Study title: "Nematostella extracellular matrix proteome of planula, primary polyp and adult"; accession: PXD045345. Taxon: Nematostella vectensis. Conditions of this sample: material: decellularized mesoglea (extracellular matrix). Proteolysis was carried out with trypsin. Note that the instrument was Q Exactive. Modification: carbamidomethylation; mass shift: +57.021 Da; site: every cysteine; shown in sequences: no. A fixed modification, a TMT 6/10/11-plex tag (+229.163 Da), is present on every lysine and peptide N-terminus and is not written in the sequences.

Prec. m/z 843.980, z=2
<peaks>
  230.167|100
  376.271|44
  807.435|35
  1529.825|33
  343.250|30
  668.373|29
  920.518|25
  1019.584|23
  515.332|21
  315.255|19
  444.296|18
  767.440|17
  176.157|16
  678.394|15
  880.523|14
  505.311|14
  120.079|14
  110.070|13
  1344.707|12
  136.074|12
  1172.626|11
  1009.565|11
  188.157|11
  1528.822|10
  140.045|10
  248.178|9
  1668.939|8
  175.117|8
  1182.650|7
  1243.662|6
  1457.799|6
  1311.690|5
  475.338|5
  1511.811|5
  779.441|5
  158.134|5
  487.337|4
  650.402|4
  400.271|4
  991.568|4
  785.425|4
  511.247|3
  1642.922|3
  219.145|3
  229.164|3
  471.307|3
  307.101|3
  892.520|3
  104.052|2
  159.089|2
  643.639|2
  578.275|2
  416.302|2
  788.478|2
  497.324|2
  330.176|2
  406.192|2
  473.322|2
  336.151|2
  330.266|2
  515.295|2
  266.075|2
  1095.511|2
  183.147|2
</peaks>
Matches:
  LTAYELVYEK, strong, 90%
Modified residues: only the fixed ones
Molecular formula: C74[13C]8H129N13[15N]2O22
Backbone bonds with an ion: 9 of 9
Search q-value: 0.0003
From protein: Methylthioribose-1-phosphate isomerase (v1g237765, A7RF00)
Species: Nematostella vectensis
Identified fragments:
376.271 y1+ +K
505.311 y2+ +E
668.373 y3+ +Y
767.440 y4+ +V
880.523 y5+ +L
1009.565 y6+ +E
1172.626 y7+ +Y
1243.662 y8+ +A
1344.707 y9+ +T
343.250 b1+ +L
444.296 b2+ +T
515.332 b3+ +A
678.394 b4+ +Y
807.435 b5+ +E
920.518 b6+ +L
1019.584 b7+ +V
1182.650 b8+ +Y
1311.690 b9+ +E
497.324 b3-H2O+
315.255 a1+
416.302 a2+
487.337 a3+
650.402 a4+
779.441 a5+
892.520 a6+
336.151 int. TAY
406.192 int. YEL
136.074 immonium Y
230.167 whole tag